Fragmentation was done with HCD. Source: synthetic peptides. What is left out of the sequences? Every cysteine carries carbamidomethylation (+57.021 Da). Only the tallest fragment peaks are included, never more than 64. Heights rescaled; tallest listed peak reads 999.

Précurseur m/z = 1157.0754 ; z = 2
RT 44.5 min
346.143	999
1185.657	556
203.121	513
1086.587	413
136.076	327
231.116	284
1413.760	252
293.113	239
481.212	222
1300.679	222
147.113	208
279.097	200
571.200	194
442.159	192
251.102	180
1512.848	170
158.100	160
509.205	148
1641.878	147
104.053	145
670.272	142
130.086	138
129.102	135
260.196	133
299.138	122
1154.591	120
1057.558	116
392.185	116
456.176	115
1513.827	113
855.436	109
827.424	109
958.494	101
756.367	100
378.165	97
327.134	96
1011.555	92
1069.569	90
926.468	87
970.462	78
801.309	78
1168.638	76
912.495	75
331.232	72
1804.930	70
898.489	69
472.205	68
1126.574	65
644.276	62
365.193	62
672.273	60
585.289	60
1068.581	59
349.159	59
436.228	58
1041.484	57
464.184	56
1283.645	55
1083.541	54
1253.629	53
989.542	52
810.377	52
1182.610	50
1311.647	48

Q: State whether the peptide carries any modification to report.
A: No, none.

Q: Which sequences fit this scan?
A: {"MVDYYEVLDVPRQASSEAIK": 0.99}

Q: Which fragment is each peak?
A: 104.053 [imm M] | 129.102 [y1-H2O+] | 130.086 [y1-NH3+] | 136.076 [imm Y] | 147.113 [y1+] | 203.121 [a2+] | 231.116 [b2+] | 251.102 [DY-CO internal] | 260.196 [y2+] | 279.097 [DY internal] | 293.113 [YE internal] | 299.138 [YY-CO internal] | 327.134 [YY internal] | 331.232 [y3+] | 346.143 [b3+] | 378.165 [VDY internal] | 442.159 [DYY internal] | 456.176 [YYE internal] | 481.212 [a4+] | 509.205 [b4+] | 571.200 [DYYE internal] | 644.276 [a5+] | 672.273 [b5+] | 801.309 [b6+] | 989.542 [y9+] | 1068.581 [y10-H2O+] | 1069.569 [y10-NH3+] | 1086.587 [y10+] | 1168.638 [y11-NH3+] | 1185.657 [y11+] | 1283.645 [y12-NH3+] | 1300.679 [y12+] | 1413.760 [y13+] | 1512.848 [y14+] | 1641.878 [y15+] | 1804.930 [y16+]

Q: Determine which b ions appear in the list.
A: b2, b3, b4, b5 and b6.

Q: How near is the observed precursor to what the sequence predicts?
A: Compared with the calculated m/z (1157.0752), the error amounts to +0.2 ppm.

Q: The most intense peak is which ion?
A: The peak at m/z 346.143 is the ion b3+, which here means the first 3 residues (MVD), charge 1+.

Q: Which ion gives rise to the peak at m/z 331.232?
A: It is y3+ at m/z 331.232: the last 3 residues (AIK), charge 1+.